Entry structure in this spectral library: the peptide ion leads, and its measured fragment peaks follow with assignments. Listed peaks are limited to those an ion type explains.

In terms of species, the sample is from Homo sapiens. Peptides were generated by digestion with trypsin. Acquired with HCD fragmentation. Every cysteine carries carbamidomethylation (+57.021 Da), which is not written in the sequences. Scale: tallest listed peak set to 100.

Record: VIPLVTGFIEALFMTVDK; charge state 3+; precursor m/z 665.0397
147.113 26 y1
159.076 20 internal-TG
173.128 11 internal-VT-CO
183.149 28 internal-IP-CO
185.165 100 a2
201.123 14 internal-VT
211.144 60 internal-IP
213.160 36 b2
215.139 13 internal-IE-CO
233.164 10 internal-FI-CO
243.134 12 internal-IE
261.159 10 internal-FI
262.139 28 y2
310.212 25 b3
361.207 19 y3
411.259 13 internal-PLVT
462.257 36 y4
468.281 11 internal-PLVTG
593.295 48 y5
615.350 51 internal-PLVTGF
740.364 95 y6
853.448 37 y7
924.481 35 y8
1053.526 33 y9
1166.616 12 y10
1471.747 11 y13
1472.746 11 y13 iso1
How sure: 99%